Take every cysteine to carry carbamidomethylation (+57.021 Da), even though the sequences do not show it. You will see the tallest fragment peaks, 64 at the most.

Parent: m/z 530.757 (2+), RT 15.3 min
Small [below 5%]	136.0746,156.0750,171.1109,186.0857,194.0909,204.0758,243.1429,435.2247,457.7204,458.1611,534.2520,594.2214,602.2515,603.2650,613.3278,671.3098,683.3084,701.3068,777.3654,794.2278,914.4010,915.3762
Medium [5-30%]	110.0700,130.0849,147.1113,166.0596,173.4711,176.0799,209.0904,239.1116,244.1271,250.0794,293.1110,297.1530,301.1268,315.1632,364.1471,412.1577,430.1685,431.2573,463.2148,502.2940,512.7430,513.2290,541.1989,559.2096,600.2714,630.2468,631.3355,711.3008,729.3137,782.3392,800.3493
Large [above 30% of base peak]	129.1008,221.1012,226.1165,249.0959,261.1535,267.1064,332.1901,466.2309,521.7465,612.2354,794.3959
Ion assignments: y1 = 147.1113; y2 = 261.1535; y3 = 332.1901; y4 = 431.2573; y5 = 502.2940; y6 = 631.3355; y7 = 794.3959; y8^2 = 466.2309; b2 = 267.1064; b3 = 430.1685; b4 = 559.2096; b5 = 630.2468; b6 = 729.3137; b7 = 800.3493; y1-H2O = 129.1008; y1-NH3 = 130.0849; y2-H2O = 243.1429; y2-NH3 = 244.1271; y3-NH3 = 315.1632; y6-H2O = 613.3278; y7-NH3 = 777.3654; y8-NH3^2 = 457.7204; b2-H2O = 249.0959; b3-H2O = 412.1577; b4-H2O = 541.1989; b5-H2O = 612.2354; b6-H2O = 711.3008; b7-H2O = 782.3392; a2 = 239.1116; a5 = 602.2515; prec-H2O^2 = 521.7465; internal AV = 171.1109; internal AN = 186.0857; internal YE = 293.1110; internal HY = 301.1268; internal YEA = 364.1471; internal YEAV = 463.2148; immonium H = 110.0700; immonium Y = 136.0746
Peptide call: EHYEAVANK (99%)
Theoretical neutral mass: 1059.4985 Da
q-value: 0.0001

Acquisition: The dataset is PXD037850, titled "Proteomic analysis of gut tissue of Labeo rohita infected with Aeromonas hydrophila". The sample derives from Labeo rohita. Sample details: material: intestine tissue; treatment: vehicle (PBS injection); time: 48 hours post infection. Proteins were digested with trypsin. Spectra were acquired by HCD fragmentation; the instrument was Orbitrap Fusion.